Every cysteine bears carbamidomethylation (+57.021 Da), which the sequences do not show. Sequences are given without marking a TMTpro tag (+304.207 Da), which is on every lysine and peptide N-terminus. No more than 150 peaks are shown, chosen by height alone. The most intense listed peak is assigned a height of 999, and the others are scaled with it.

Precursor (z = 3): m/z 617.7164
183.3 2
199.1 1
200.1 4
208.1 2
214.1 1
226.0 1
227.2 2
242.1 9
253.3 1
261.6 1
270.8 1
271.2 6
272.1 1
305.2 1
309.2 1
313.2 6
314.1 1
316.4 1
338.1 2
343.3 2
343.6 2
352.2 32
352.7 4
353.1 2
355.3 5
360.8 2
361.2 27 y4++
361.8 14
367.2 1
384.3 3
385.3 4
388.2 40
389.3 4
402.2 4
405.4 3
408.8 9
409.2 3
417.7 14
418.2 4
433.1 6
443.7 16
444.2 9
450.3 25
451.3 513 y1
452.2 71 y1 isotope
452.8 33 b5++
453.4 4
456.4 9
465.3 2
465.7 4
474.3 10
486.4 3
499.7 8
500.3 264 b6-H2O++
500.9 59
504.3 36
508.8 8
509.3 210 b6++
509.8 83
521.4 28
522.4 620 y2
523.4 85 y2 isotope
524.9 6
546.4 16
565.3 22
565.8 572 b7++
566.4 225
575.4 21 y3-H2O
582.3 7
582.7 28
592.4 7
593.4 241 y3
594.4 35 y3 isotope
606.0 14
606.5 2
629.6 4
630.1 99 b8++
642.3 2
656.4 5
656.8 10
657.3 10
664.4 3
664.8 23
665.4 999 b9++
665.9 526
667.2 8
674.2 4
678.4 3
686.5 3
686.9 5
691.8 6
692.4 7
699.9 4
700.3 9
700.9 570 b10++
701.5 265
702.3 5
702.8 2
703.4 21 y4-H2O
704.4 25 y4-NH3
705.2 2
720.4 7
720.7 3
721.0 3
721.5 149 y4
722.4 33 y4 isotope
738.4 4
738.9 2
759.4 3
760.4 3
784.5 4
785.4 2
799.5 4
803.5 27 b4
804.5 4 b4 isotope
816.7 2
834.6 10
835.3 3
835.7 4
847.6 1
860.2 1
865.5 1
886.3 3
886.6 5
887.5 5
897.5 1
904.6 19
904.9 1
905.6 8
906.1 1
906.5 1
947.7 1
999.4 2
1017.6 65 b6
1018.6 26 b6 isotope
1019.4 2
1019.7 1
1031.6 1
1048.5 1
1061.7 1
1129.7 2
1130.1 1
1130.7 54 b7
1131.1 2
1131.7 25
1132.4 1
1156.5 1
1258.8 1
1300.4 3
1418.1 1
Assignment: AQIWTLIQAAK 99%
Modified residues: only the fixed ones | Precursor error: -0.1 ppm | Matched intensity: 72% | Measured neutral mass: 1850.127 Da | Stretches of unproven order: A1-W4

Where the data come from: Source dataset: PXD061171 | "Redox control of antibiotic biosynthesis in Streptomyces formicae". Biological source: Streptomyces formicae. Conditions of this sample: material: whole-cell biomass; medium: SFM agar; time: 5 days growth. Digest: trypsin. Note that the data were acquired on Orbitrap Eclipse with CID fragmentation. The fragment scans are low resolution (about ±0.5 m/z).